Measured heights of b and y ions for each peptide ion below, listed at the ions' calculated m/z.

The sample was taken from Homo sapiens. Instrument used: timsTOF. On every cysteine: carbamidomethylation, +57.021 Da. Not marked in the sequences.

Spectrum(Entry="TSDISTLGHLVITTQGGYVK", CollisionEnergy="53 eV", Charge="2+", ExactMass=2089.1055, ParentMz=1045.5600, peakList=[(304.11, 71, "b3"), (409.24, 63, "y3"), (417.20, 81, "b4"), (523.29, 71, "y5"), (752.39, 63, "y7"), (853.44, 48, "y8"), (912.44, 11, "b9"), (966.53, 89, "y9"), (1025.53, 100, "b10"), (1065.59, 48, "y10"), (1178.68, 33, "y11"), (1237.68, 53, "b12"), (1372.76, 31, "y13"), (1485.84, 71, "y14")])

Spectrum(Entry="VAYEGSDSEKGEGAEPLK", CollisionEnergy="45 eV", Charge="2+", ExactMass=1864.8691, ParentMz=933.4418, peakList=[(357.25, 100, "y3"), (463.22, 77, "b4"), (614.35, 41, "y6"), (743.39, 53, "y7"), (800.41, 33, "y8"), (928.51, 70, "y9"), (938.37, 50, "b9"), (1066.47, 27, "b10"), (1380.59, 79, "b14")])

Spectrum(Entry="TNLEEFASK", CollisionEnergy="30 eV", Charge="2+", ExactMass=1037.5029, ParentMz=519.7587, peakList=[(216.10, 52, "b2"), (305.18, 98, "y3"), (329.18, 37, "b3"), (452.25, 43, "y4"), (458.22, 30, "b4"), (581.29, 58, "y5"), (710.34, 97, "y6"), (823.42, 100, "y7"), (937.46, 69, "y8")])

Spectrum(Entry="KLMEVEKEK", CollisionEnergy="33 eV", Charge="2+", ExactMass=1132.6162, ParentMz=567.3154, peakList=[(242.19, 100, "b2"), (276.16, 27, "y2"), (533.29, 58, "y4"), (601.34, 48, "b5"), (632.36, 50, "y5"), (730.38, 30, "b6"), (761.40, 76, "y6"), (858.48, 20, "b7"), (892.44, 75, "y7"), (987.52, 73, "b8"), (1005.53, 63, "y8")])

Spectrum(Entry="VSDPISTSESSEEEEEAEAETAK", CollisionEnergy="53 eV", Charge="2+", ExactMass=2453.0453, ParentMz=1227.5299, peakList=[(302.13, 37, "b3"), (319.20, 42, "y3"), (399.19, 17, "b4"), (512.27, 90, "b5"), (519.28, 60, "y5"), (599.30, 39, "b6"), (648.32, 52, "y6"), (700.35, 44, "b7"), (719.36, 43, "y7"), (787.38, 44, "b8"), (848.40, 55, "y8"), (916.43, 94, "b9"), (977.44, 69, "y9"), (1003.46, 22, "b10"), (1219.53, 100, "b12"), (1451.60, 8, "y13")])

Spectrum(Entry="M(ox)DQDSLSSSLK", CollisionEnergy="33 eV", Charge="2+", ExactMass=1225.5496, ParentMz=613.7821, peakList=[(260.20, 53, "y2"), (263.07, 100, "b2"), (347.23, 24, "y3"), (391.13, 68, "b3"), (434.26, 90, "y4"), (506.16, 56, "b4"), (521.29, 65, "y5"), (593.19, 22, "b5"), (634.38, 37, "y6"), (706.27, 72, "b6"), (721.41, 90, "y7"), (836.44, 67, "y8"), (880.34, 8, "b8"), (964.49, 55, "y9"), (967.37, 42, "b9"), (1079.52, 44, "y10")])

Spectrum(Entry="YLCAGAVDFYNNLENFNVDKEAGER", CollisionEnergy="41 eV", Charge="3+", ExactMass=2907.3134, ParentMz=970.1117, peakList=[(277.15, 72, "b2"), (361.18, 82, "y3"), (432.22, 19, "y4"), (437.19, 53, "b3"), (508.22, 77, "b4"), (565.24, 7, "b5"), (636.28, 37, "b6"), (639.81, 93, "y11 2+"), (689.36, 52, "y6"), (735.35, 62, "b7"), (760.87, 77, "y13 2+"), (804.38, 7, "y7"), (817.89, 58, "y14 2+"), (874.91, 100, "y15 2+"), (956.45, 37, "y16 2+"), (997.44, 48, "b9"), (1029.98, 38, "y17 2+"), (1087.49, 66, "y18 2+"), (1137.03, 63, "y19 2+"), (1172.55, 44, "y20 2+"), (1201.06, 49, "y21 2+"), (1236.57, 50, "y22 2+"), (1278.61, 18, "y11"), (1316.59, 54, "y23 2+")])